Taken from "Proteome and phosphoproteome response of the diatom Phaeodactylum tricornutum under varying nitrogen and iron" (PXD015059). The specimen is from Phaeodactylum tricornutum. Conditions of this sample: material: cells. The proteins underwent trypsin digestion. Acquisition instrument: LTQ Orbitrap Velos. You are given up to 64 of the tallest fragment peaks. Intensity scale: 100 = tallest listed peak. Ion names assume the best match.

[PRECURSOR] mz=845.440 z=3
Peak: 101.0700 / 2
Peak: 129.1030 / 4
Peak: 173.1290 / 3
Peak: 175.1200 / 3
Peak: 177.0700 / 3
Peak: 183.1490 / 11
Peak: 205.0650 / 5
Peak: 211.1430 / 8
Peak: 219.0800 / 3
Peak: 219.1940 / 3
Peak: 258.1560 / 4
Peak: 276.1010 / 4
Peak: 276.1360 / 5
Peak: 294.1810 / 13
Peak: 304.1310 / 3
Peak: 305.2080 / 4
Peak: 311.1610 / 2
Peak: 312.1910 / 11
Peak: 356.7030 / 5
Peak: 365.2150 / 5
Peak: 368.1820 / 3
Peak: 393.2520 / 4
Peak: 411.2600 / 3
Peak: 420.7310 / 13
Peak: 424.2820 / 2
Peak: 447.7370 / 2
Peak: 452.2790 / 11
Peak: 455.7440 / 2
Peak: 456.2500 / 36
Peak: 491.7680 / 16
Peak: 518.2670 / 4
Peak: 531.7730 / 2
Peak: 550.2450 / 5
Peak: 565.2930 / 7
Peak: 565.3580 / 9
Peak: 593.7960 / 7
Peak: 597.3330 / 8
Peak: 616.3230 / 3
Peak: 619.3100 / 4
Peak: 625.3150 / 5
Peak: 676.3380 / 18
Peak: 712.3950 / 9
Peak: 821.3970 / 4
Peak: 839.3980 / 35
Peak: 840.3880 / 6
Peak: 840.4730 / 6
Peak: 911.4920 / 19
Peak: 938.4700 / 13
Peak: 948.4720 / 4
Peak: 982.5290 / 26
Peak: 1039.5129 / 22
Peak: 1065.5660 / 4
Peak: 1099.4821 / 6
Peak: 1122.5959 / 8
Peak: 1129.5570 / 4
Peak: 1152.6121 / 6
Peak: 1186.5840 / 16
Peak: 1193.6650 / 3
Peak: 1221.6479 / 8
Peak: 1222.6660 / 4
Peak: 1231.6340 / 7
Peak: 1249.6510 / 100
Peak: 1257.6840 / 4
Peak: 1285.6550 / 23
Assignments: 175.1200 [y1]; 518.2670 [y5]; 619.3100 [y6]; 676.3380 [y7]; 839.3980 [y8]; 938.4700 [y9]; 1039.5129 [y10]; 1152.6121 [y11]; 1249.6510 [y12]; 452.2790 [b1]; 565.3580 [b2]; 712.3950 [b3]; 840.4730 [b4]; 911.4920 [b5]; 982.5290 [b6]; 1129.5570 [b7]; 1186.5840 [b8]; 1285.6550 [b9]; 258.1560 [y2-H2O]; 821.3970 [y8-H2O]; 1231.6340 [y12-H2O]; 616.3230 [y12-H2O^2]; 1065.5660 [b7-CH4SO]; 1221.6479 [b9-CH4SO]; 424.2820 [a1]; 177.0700 [int(M[Oxidation]G-CO)]; 183.1490 [int(PL-CO)]; 205.0650 [int(M[Oxidation]G)]; 211.1430 [int(PL)]; 219.0800 [int(AM[Oxidation])]; 276.1010 [int(M[Oxidation]Q)]; 294.1810 [int(PLT-H2O)]; 304.1310 [int(M[Oxidation]GV)]; 312.1910 [int(PLT)]; 411.2600 [int(VPLT)]; 101.0700 [immonium Q]
Proposed peptide: [iTRAQ8plex]-FLM[Oxidation]QAAM[Oxidation]GVPLTVYGTGGQTR
Probability: 99%
Could also be: -
Mods: an iTRAQ 8-plex tag on the N-terminus, oxidation on M3 and oxidation on M7
Explained intensity: 71%
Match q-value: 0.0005
Organism: Phaeodactylum tricornutum
Residues whose order the peaks leave open: G17-T20